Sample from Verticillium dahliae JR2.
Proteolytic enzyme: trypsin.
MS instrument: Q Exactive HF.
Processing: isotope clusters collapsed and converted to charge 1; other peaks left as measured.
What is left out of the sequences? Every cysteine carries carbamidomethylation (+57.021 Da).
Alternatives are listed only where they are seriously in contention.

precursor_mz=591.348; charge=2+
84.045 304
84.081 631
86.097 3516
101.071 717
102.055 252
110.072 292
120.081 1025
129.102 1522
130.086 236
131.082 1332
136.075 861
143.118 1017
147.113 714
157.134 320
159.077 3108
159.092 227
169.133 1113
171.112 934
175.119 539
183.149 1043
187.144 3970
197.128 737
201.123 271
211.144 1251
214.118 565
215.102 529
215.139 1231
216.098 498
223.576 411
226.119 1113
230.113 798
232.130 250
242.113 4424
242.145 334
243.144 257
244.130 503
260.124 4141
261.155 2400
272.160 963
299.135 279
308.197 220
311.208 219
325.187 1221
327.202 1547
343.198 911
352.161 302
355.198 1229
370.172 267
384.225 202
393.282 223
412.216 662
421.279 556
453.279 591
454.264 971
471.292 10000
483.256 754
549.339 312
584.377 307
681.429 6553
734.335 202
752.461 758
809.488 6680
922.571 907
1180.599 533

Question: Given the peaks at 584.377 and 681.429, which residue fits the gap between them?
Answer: The step is 97.052; proline (P) has residue mass 97.053 and matches it.

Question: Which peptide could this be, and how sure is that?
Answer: SATIGAPLPINK (very strong, 99%)

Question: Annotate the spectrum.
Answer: 147.113: y_1 +K | 261.155: y_2 +N | 471.292: y_4 +PI | 584.377: y_5 +L | 681.429: y_6 +P | 752.461: y_7 +A | 809.488: y_8 +G | 922.571: y_9 +I | 159.077: b_2 +SA | 260.124: b_3 +T | 129.102: y_1-H2O | 130.086: y_1-NH3 | 243.144: y_2-H2O | 244.130: y_2-NH3 | 454.264: y_4-NH3 | 453.279: y_9-NH3++ | 242.113: b_3-H2O | 355.198: b_4-H2O | 412.216: b_5-H2O | 483.256: b_6-H2O | 131.082: a_2 | 232.130: a_3 | 143.118: int. IG-CO | 171.112: int. IG | 183.149: int. PL-CO | 187.144: int. TI-CO | 197.128: int. TI-H2O | 211.144: int. PL | 215.139: int. TI | 226.119: int. GAP | 272.160: int. TIG | 308.197: int. PLP | 325.187: int. PIN | 343.198: int. ATIG | 421.279: int. PLPI | 84.081: imm(K-NH3) | 86.097: imm(L/I)